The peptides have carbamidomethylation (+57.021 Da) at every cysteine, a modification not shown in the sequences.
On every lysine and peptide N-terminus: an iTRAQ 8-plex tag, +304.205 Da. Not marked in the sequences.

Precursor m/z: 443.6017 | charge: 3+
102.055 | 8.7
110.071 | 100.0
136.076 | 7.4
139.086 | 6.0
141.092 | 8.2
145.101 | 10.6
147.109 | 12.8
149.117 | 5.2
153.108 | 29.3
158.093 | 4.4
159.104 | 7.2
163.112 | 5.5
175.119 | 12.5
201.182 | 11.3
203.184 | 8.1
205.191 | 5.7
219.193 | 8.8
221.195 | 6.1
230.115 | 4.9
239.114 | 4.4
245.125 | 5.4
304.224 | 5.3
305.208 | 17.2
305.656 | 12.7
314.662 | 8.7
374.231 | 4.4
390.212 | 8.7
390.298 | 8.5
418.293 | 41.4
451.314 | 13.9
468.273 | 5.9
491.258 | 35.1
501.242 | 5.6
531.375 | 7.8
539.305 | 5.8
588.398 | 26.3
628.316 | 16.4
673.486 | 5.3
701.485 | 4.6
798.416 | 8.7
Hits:
1. LLGLHTQSR [high]
Molecular formula: C51[13C]7H101N18[15N]O16; Calculated mass: 1327.7879 Da; Explained intensity: 61%; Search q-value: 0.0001
What each peak is: immonium H at 110.071, b1 at 418.293, y4 at 491.258, b3 at 588.398, y5 at 628.316, y5-H2O^2 at 305.656, y1 at 175.119, y3 at 390.212, y7 at 798.416, y5^2 at 314.662, a1 at 390.298, b2 at 531.375, y2-NH3 at 245.125, a4 at 673.486, int(TQ) at 230.115, b4 at 701.485, y1-NH3 at 158.093, int(HT) at 239.114

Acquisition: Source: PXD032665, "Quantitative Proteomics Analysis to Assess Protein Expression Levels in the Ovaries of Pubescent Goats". The sample analysed here came from Capra hircus. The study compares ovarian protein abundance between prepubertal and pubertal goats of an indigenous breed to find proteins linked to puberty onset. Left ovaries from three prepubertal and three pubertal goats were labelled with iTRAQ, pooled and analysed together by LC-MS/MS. Sample details: strain: Anhui white goat; material: ovary; itraq mix: prepubertal and pubertal ovaries. The proteins underwent trypsin digestion. Which instrument? Q Exactive HF.